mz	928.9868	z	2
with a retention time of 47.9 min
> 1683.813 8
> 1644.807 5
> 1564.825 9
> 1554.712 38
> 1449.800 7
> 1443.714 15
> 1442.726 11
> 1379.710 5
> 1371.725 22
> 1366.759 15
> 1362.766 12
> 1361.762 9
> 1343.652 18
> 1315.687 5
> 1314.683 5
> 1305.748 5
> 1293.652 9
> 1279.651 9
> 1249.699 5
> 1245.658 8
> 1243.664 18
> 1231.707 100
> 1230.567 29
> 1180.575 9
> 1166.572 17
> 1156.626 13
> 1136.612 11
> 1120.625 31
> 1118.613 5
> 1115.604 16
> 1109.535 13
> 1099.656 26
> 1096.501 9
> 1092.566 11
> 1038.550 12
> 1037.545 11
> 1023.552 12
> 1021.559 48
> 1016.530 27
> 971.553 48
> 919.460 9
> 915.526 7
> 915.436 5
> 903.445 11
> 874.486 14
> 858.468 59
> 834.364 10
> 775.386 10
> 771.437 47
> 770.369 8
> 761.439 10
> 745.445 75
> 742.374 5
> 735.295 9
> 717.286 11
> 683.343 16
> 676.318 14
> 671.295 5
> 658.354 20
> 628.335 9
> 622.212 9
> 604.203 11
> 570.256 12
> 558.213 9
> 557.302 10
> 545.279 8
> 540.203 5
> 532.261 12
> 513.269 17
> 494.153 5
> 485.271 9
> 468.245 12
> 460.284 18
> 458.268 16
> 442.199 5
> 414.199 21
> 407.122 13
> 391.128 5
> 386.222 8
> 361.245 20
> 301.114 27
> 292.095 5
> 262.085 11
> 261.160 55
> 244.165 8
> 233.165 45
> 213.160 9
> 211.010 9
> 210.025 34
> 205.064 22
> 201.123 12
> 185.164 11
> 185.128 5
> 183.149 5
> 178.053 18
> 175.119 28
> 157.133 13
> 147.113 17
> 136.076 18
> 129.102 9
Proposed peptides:
1) LVDSAGAQVLQVMQQNR	probable
PTMs: none
Elemental formula: C77H133N25O26S
Error: +0.9 ppm
Cleavages seen: 11 of 16
Measured neutral mass: 1855.959 Da
Peaks accounted for: 175.119 y(1)+ +R, 545.279 y(4)+ +QQN, 676.318 y(5)+ +M, 775.386 y(6)+ +V, 903.445 y(7)+ +Q, 1016.530 y(8)+ +L, 1115.604 y(9)+ +V, 1243.664 y(10)+ +Q, 1314.683 y(11)+ +A, 1371.725 y(12)+ +G, 1644.807 y(15)+ +DSA, 213.160 b(2)+ +LV, 742.374 b(8)+, 468.245 b(5)-H2O+, 185.164 a(2)+, 1315.687 y(11)+ 13C
Probable second peptide in the scan: M(ox)GSDSGALVFEPSTVTIK [z=2] - 147.113 y(1)+, 205.064 b(2)+, 292.095 b(3)+, 361.245 y(3)+, 407.122 b(4)+, 494.153 b(5)+, 622.212 b(7)+, 735.295 b(8)+, 745.445 y(7)+, 834.364 b(9)+, 874.486 y(8)+, 1021.559 y(9)+, 1120.625 y(10)+, 1361.762 y(13)+

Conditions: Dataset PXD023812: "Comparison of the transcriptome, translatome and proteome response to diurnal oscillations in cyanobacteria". Sample from Synechocystis sp. PCC 6803 substr. GT-I. Sample details: strain: PCC 6803 substrain GT-I; material: cells; medium: BG-11; setting: turbidostat photobioreactor, artificial day-night light regime, 7% CO2. Cleaved with trypsin. Fragmentation by HCD; spectra measured on Q Exactive HF.